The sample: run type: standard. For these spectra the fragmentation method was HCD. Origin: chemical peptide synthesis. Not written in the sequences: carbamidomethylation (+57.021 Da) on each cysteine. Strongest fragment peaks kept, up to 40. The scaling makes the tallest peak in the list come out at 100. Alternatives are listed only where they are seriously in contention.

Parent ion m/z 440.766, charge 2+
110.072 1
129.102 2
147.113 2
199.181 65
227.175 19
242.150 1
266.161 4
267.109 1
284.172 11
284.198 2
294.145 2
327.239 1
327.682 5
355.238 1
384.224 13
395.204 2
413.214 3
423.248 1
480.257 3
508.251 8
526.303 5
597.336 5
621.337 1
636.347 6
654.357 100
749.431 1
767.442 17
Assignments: [(147.113, "y1 +K"), (284.172, "y2 +H"), (413.214, "y3 +E"), (526.303, "y4 +L"), (597.336, "y5 +A"), (654.357, "y6 +G"), (327.682, "y6++"), (767.442, "y7 +L"), (384.224, "y7++"), (227.175, "b2 +LL"), (284.198, "b3 +G"), (355.238, "b4 +A"), (129.102, "y1-H2O"), (266.161, "y2-H2O"), (395.204, "y3-H2O"), (636.347, "y6-H2O"), (749.431, "y7-H2O"), (199.181, "a2"), (327.239, "a4"), (242.150, "LGA internal"), (267.109, "EH internal"), (110.072, "Imm-H")]
Peptide candidates:
* LLGALEHK (0.99)
Elemental formula: C40H69N11O11
Explained intensity: 95%
Backbone bonds with an ion: 7 of 7